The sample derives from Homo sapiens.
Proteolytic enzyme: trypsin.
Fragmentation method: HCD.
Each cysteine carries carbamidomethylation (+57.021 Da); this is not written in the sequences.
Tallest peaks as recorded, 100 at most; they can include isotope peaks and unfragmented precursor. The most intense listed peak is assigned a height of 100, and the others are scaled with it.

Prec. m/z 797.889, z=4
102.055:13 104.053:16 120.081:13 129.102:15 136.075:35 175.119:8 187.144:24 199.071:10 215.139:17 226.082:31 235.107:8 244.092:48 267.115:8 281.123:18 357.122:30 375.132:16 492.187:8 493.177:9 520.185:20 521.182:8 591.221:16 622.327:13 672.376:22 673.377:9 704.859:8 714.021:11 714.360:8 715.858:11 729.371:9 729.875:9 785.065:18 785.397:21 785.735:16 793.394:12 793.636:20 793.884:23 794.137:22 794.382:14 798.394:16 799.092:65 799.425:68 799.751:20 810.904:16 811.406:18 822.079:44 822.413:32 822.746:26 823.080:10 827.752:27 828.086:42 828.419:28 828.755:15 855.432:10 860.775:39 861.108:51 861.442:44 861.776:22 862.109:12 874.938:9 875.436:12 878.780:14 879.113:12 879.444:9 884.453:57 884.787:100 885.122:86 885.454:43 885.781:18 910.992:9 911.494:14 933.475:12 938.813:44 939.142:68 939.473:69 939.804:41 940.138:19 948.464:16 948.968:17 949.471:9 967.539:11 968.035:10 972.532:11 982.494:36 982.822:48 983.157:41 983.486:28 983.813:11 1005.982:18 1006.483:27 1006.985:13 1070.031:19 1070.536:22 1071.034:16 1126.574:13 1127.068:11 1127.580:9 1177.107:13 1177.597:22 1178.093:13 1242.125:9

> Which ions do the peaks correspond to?
mz,ion
102.06,a1
104.05,imm(M)
120.08,imm(F)
136.08,imm(Y)
175.12,y1
187.14,internal TL-CO
215.14,internal TL
226.08,b2-H2O
235.11,internal YA
244.09,b2
357.12,b3-H2O
375.13,b3
520.19,b4-H2O
591.22,b5-H2O
622.33,y11²⁺
672.38,y6
673.38,y6 isotope
729.37,y13²⁺
729.88,y13²⁺ isotope
785.07,y20³⁺
785.40,y20³⁺ isotope
785.74,y20³⁺ 2nd isotope
793.39,parent-H2O⁴⁺
793.64,parent-NH3⁴⁺
793.88,parent-NH3⁴⁺ isotope
794.14,parent-NH3⁴⁺ 2nd isotope
794.38,parent-NH3⁴⁺ 3rd isotope
810.90,y14²⁺
811.41,y14²⁺ isotope
827.75,y21³⁺
828.09,y21³⁺ isotope
828.42,y21³⁺ 2nd isotope
828.76,y21³⁺ 3rd isotope
860.78,y22³⁺
861.11,y22³⁺ isotope
861.44,y22³⁺ 2nd isotope
861.78,y22³⁺ 3rd isotope
874.94,y15²⁺
875.44,y15²⁺ isotope
884.45,y23³⁺
884.79,y23³⁺ isotope
885.12,y23³⁺ 2nd isotope
885.45,y23³⁺ 3rd isotope
938.81,y24³⁺
939.14,y24³⁺ isotope
939.47,y24³⁺ 2nd isotope
939.80,y24³⁺ 3rd isotope
948.46,y16²⁺
948.97,y16²⁺ isotope
949.47,y16²⁺ 2nd isotope
982.49,y25³⁺
982.82,y25³⁺ isotope
983.16,y25³⁺ 2nd isotope
983.49,y25³⁺ 3rd isotope
1005.98,y17²⁺
1006.48,y17²⁺ isotope
1006.99,y17²⁺ 2nd isotope
1070.03,y18²⁺
1070.54,y18²⁺ isotope
1071.03,y18²⁺ 2nd isotope
1126.57,y19²⁺
1127.07,y19²⁺ isotope
1177.11,y20²⁺

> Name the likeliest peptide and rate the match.
- ENMYAVQTLKDFQYVDRDGKDQGVNVR | very strong

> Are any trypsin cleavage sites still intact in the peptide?
missed=3; after K10, R17 and K20.

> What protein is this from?
Epsin-1 (EPN1, Q9Y6I3), residues 98 to 124.